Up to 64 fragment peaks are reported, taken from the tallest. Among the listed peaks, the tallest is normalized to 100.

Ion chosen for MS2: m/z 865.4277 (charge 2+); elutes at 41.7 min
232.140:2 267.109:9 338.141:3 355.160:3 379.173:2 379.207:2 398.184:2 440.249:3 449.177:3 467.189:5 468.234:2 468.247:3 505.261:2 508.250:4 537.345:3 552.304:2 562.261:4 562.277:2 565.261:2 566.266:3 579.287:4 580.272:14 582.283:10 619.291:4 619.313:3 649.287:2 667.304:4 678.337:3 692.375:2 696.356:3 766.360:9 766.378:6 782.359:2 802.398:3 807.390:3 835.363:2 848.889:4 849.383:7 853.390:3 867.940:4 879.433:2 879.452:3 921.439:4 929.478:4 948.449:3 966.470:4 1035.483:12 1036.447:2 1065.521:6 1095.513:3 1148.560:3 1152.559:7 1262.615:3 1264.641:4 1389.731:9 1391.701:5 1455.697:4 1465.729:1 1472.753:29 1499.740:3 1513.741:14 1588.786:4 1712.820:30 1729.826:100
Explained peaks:
232.140  y2 +GR
379.207  y3 +F
508.250  y4 +E
579.287  y5 +A
692.375  y6 +L
807.390  y7 +D
921.439  y8 +N
1035.483  y9 +N
1148.560  y10 +L
1262.615  y11 +N
1472.753  y13 +PL
355.160  b4
468.247  b5 +L
582.283  b6 +N
562.261  y5-NH3
566.266  y10-NH3²⁺
1455.697  y13-NH3
565.261  b6-NH3
678.337  b7-NH3
440.249  a5
Top hit: AADPLNLNNDLAEFGR (very strong, 99%)
Formula: C74H116N22O26
Calculated monoisotopic mass: 1728.8431 Da
Mass error: -1.3 ppm
Intensity explained: 25%
From protein: Beta-lactamase family protein (CCNA_03743, A0A0H3CD04)
Taxon: Caulobacter vibrioides
Precursor neutral mass: 1728.841 Da
Probable co-eluting peptide: EHAELSWIFNC(cam)VAR (2+), giving b2 267.109, b4 467.189, b5 580.272, b6 667.304, y6 766.360, y7 879.452, b8 966.470, y8 1065.521, y9 1152.559, y12 1465.729

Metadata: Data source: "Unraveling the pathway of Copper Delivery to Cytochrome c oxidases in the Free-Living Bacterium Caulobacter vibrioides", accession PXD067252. The sample was prepared from Caulobacter vibrioides NA1000. The sample: strain: NA1000; material: whole cells. Protease: trypsin. The instrument used was timsTOF Pro.